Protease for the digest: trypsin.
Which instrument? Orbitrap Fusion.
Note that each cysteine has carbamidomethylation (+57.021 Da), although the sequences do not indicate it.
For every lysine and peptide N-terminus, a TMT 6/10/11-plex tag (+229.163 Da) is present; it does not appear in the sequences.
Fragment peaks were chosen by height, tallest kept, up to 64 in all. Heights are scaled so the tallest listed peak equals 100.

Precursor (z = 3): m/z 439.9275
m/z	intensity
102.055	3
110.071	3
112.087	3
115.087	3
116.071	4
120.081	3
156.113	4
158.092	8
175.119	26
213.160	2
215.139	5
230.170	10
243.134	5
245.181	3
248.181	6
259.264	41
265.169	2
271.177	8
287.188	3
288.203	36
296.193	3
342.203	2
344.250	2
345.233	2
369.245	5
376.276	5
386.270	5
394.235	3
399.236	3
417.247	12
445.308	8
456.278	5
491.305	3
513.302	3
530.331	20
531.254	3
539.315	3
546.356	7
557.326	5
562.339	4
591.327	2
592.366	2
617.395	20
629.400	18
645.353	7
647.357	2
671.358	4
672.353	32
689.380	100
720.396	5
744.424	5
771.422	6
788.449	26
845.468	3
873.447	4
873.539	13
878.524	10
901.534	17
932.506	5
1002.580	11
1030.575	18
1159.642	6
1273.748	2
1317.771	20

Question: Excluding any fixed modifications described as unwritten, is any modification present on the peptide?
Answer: None to report.

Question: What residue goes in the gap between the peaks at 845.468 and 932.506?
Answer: The residue matching the gap of 87.038 is serine (S), residue mass 87.032.

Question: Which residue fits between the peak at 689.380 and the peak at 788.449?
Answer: Peak-to-peak difference 99.069; matches valine (V), residue mass 99.068.

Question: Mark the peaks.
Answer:
mz,ion
102.055,Imm-E
112.087,Imm-R-NH3
158.092,y1-NH3
175.119,y1
213.160,int. VL
215.139,int. LE-CO
230.170,tag ion
243.134,int. LE
271.177,y2-NH3
288.203,y2
342.203,int. VLE
386.270,b1
399.236,y3-H2O
417.247,y3
445.308,a2
456.278,b2-NH3
513.302,y4-NH3
530.331,y4
546.356,a3
557.326,b3-NH3
629.400,y5
672.353,b4-NH3
689.380,b4
744.424,y6
771.422,b5-NH3
788.449,b5
845.468,y7
873.539,a6
901.534,b6
932.506,y8
1002.580,a7
1030.575,b7
1317.771,parent

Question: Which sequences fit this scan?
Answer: RSTDVLEIR, 99%

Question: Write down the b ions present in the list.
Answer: b1, b4, b5, b6 and b7.